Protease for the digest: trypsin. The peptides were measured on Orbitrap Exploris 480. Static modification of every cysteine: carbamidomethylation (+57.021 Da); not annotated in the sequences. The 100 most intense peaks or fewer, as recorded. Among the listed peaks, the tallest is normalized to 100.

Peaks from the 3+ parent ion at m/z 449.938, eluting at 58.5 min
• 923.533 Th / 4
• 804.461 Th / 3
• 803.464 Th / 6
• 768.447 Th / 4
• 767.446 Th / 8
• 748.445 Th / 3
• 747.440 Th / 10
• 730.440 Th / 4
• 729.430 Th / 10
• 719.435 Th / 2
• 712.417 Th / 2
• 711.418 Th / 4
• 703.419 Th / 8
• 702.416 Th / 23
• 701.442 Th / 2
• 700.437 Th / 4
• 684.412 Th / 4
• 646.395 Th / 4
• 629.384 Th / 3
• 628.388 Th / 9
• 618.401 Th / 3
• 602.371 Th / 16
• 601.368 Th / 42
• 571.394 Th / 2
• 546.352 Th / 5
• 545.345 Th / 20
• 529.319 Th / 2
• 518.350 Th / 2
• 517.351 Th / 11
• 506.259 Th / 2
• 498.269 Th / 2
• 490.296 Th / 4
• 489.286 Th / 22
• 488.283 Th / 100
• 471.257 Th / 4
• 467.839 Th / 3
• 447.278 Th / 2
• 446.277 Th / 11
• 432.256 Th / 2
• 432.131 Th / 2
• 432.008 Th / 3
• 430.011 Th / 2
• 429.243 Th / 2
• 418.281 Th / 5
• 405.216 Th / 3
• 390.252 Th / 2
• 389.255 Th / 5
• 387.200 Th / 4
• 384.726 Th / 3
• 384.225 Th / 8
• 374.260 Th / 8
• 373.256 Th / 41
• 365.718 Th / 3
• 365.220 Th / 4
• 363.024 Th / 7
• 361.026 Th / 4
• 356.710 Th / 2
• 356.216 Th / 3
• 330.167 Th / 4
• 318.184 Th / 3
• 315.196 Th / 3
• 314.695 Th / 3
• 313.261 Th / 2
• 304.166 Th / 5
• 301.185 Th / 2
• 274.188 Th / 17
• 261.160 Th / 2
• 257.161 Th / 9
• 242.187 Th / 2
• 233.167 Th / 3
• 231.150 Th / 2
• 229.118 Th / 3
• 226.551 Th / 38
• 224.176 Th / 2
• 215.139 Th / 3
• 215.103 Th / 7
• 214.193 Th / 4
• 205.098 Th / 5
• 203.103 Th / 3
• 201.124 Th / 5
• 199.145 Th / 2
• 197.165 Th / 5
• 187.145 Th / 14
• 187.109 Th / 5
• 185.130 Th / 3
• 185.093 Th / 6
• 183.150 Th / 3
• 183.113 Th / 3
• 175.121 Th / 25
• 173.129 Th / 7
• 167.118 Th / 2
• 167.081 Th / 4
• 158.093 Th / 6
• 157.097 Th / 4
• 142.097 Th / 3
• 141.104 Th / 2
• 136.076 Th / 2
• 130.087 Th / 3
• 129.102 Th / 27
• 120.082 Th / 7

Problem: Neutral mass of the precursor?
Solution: 1346.792 Da, calculated as (m/z − 1.00728) × 3.

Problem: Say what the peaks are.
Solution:
m/z 175.12: y1
m/z 274.19: y2
m/z 373.26: y3
m/z 488.28: y4
m/z 601.37: y5
m/z 301.19: y5++
m/z 702.42: y6
m/z 803.46: y7
m/z 242.19: b2
m/z 389.26: b3
m/z 446.28: b4
m/z 545.35: b5
m/z 646.40: b6
m/z 747.44: b7
m/z 158.09: y1-NH3
m/z 257.16: y2-NH3
m/z 471.26: y4-NH3
m/z 224.18: b2-H2O
m/z 628.39: b6-H2O
m/z 314.70: b6-H2O++
m/z 729.43: b7-H2O
m/z 365.22: b7-H2O++
m/z 214.19: a2
m/z 418.28: a4
m/z 517.35: a5
m/z 618.40: a6
m/z 129.10: GV-CO internal
m/z 157.10: GV internal
m/z 173.13: VT-CO internal
m/z 183.11: VT-H2O internal
m/z 185.09: TT-H2O internal
m/z 187.11: DV-CO internal
m/z 187.15: TL-CO internal
m/z 199.15: VV internal
m/z 201.12: VT internal
m/z 203.10: TT internal
m/z 205.10: FG internal
m/z 215.10: DV internal
m/z 215.14: TL internal
m/z 229.12: LD internal
m/z 233.17: IF-CO internal
m/z 261.16: IF internal
m/z 304.17: FGV internal
m/z 318.18: IFG internal
m/z 330.17: TLD internal
m/z 405.22: FGVT internal
m/z 120.08: imm F
m/z 365.72: b7-H2O++ M+1
m/z 374.26: y3 M+1
m/z 447.28: b4 M+1
m/z 489.29: y4 M+1
m/z 518.35: a5 M+1
m/z 546.35: b5 M+1
m/z 602.37: y5 M+1
m/z 703.42: y6 M+1
m/z 730.44: b7-H2O M+1
m/z 748.45: b7 M+1
m/z 804.46: y7 M+1

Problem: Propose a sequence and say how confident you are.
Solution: KIFGVTTLDVVR
How sure: 99%

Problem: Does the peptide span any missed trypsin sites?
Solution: The enzyme failed to cut after K1, giving a count of 1.